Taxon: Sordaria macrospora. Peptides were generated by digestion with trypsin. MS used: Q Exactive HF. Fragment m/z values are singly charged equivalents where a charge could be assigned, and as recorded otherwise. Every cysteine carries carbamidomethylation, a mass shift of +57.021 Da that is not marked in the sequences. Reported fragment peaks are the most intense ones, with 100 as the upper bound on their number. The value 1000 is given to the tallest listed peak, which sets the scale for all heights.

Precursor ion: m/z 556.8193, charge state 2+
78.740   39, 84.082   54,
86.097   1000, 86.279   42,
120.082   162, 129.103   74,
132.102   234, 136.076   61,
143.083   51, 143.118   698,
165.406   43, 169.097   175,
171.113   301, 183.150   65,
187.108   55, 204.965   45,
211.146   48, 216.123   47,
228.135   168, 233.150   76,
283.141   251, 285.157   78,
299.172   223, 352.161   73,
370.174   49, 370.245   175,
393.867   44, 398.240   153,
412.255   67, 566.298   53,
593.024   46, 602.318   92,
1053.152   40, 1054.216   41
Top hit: AVGGIIPANSTL, near certain
Modifications: none | Precursor error: +0.3 ppm | Explained intensity: 74% | Backbone bonds with an ion: 7 of 11 | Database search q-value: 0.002 | Neutral mass: 1111.624 Da | Specificity: one end was not made by the enzyme | Stretches of unproven order: A1-V2, P7-S10
Peaks accounted for:
mz,ion
132.102,y1 +L
233.150,y2 +T
602.318,y6
171.113,b2 +AV
228.135,b3 +G
285.157,b4 +G
398.240,b5 +I
143.118,a2
370.245,a5
169.097,internal-PA
183.150,internal-IP-CO
211.146,internal-IP
283.141,internal-PAN
370.174,internal-PANS
86.097,imm L/I